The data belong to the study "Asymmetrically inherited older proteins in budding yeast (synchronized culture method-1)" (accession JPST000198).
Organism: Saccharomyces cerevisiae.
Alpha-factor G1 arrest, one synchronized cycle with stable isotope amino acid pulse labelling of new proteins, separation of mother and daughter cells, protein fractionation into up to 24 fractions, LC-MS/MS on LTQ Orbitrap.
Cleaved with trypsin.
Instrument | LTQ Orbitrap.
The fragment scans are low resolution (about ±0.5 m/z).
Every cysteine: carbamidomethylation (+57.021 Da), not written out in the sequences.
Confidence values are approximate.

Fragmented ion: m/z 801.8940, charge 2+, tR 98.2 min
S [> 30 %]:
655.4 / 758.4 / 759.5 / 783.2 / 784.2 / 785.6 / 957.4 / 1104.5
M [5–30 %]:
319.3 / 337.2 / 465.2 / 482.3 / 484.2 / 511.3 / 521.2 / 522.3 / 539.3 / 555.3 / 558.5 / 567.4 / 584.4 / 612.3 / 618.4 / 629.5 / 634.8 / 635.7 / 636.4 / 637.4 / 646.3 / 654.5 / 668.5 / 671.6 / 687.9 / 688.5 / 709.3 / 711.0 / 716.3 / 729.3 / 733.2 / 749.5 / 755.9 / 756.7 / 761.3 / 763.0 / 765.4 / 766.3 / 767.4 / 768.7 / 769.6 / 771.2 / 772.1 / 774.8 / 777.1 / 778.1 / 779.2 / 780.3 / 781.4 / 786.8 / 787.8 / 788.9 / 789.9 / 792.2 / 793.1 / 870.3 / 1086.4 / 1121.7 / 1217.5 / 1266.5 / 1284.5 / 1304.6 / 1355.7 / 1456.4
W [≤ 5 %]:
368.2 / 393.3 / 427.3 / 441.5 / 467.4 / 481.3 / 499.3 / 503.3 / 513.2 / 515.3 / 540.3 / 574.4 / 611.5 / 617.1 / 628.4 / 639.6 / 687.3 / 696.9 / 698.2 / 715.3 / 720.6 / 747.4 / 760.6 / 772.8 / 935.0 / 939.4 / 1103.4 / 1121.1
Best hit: NALSLFSSDWYATK
Est. probability: 99%
Theoretical neutral mass: 1601.7726 Da
Error: +0.5 ppm
Bonds covered: 10 of 13
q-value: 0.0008
Protein match: Uncharacterized protein YOR238W (YOR238W, Q08634)
Location: 233-246
Species: Saccharomyces cerevisiae
Ion assignments: 319.3 y3 | 668.5 y5 | 783.2 y6 | 870.3 y7 | 957.4 y8 | 1104.5 y9 | 1217.5 y10 | 1304.6 y11 | 709.3 y12++ | 499.3 b5 | 646.3 b6 | 1284.5 b11 | 1355.7 b12 | 465.2 y4-NH3 | 765.4 y6-H2O | 939.4 y8-H2O | 368.2 b4-H2O | 481.3 b5-H2O | 628.4 b6-H2O | 715.3 b7-H2O | 716.3 b7-NH3 | 1103.4 b10-H2O | 1266.5 b11-H2O | 618.4 a6 | 482.3 y4 or b5-NH3